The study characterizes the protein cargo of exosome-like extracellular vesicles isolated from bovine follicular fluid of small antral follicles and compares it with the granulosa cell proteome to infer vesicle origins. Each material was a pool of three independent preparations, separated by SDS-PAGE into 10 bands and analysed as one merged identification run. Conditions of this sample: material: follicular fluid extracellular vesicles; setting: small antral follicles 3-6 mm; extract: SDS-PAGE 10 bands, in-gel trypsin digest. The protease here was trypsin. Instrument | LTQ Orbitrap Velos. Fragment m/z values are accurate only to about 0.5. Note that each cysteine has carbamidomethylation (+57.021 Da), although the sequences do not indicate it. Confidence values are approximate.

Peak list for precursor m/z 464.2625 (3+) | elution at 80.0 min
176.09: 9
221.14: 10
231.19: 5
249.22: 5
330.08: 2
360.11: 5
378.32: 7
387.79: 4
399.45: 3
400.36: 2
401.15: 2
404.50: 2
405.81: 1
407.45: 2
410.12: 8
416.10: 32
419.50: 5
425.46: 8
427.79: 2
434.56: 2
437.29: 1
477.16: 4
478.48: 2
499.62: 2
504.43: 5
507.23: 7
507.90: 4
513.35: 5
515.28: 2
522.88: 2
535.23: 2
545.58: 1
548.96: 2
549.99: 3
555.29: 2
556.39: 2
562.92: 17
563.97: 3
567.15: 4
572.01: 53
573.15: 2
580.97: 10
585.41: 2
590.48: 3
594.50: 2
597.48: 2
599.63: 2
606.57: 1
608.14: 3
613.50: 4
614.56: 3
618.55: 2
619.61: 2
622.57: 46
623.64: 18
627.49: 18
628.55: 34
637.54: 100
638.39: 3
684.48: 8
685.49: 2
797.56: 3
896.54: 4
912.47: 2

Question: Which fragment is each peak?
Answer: [(572.01, "y10^2"), (622.57, "y11^2 +T"), (249.22, "b2 +FT"), (477.16, "b4 +EV"), (590.48, "b5 +L"), (410.12, "b7^2 +KT"), (580.97, "b10^2 +HGF"), (637.54, "b11^2 +L"), (562.92, "y10-H2O^2"), (628.55, "b11-H2O^2"), (221.14, "a2")]

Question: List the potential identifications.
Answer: FTEVLKTHGFLV, 0.99

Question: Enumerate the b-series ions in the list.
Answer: b2, b4, b5, b7, b10 and b11.